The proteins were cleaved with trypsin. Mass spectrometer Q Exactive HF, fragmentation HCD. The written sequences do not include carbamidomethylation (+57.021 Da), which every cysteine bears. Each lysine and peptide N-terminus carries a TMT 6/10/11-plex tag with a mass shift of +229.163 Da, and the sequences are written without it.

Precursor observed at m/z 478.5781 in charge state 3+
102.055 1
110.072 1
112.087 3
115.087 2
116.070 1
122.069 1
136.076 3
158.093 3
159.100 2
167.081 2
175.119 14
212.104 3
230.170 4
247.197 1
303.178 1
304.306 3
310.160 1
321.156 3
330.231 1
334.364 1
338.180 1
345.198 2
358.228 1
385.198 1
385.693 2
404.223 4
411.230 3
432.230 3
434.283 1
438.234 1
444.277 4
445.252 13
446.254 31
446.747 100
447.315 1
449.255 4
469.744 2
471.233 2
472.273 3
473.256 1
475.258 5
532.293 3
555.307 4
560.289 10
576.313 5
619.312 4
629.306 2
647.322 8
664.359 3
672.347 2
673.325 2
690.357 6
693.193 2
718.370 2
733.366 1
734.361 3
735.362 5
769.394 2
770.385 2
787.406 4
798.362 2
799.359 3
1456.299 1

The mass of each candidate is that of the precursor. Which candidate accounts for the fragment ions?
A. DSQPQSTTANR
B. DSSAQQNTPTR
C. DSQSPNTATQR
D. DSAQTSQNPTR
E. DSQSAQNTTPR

Choose C, DSQSPNTATQR. Matched b and y fragment ions: 4 for A, 4 for B, 11 for C, 3 for D and 7 for E.

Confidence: confident, 99%
Assignments:
* 175.119 = y_1+
* 303.178 = y_2+
* 404.223 = y_3+
* 475.258 = y_4+
* 576.313 = y_5+
* 690.357 = y_6+
* 787.406 = y_7+
* 345.198 = b_1+
* 432.230 = b_2+
* 560.289 = b_3+
* 647.322 = b_4+
* 158.093 = y_1-NH3+
* 672.347 = y_6-H2O+
* 673.325 = y_6-NH3+
* 769.394 = y_7-H2O+
* 770.385 = y_7-NH3+
* 385.198 = y_7-H2O++
* 385.693 = y_7-NH3++
* 629.306 = b_4-H2O+
* 532.293 = a_3+
* 112.087 = R-NH3 immonium
* 230.170 = cleaved tag